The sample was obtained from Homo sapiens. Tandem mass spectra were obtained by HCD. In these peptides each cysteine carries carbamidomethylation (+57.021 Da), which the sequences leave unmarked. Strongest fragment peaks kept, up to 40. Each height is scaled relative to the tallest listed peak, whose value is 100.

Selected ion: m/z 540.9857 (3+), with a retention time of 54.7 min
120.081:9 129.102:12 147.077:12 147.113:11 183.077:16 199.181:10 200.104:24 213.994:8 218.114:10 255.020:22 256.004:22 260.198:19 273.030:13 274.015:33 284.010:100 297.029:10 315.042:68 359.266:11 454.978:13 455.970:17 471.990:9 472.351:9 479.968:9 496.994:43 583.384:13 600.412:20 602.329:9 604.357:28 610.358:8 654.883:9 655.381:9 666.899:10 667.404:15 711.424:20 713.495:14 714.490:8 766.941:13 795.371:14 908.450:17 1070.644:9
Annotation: {"147.113": "y1 +K", "260.198": "y2 +L", "359.266": "y3 +V", "472.351": "y4 +L", "600.412": "y5 +Q", "713.495": "y6 +I", "1070.644": "y9 +DEL", "604.357": "y10++ +H", "654.883": "y11++ +T", "711.424": "y12++ +L", "200.104": "b2 +AQ", "795.371": "b7", "908.450": "b8 +L", "129.102": "y1-H2O", "583.384": "y5-NH3", "766.941": "y13-NH3++", "183.077": "b2-NH3", "655.381": "y11++ 13C"}
Peptide call: AQLTHDELIQLVLK
Confidence: secure, 99%
Molecular formula: C73H125N19O22
Precursor error: +6.5 ppm
Explained intensity: 37%
Cleavages seen: 11 of 13
Source protein: Rab11 family-interacting protein 1 (RAB11FIP1, Q6WKZ4)
Position in protein: 1223-1236
Taxon: Homo sapiens
Precursor neutral mass: 1619.935 Da
Order taken from the database: A1-Q2, D6-E7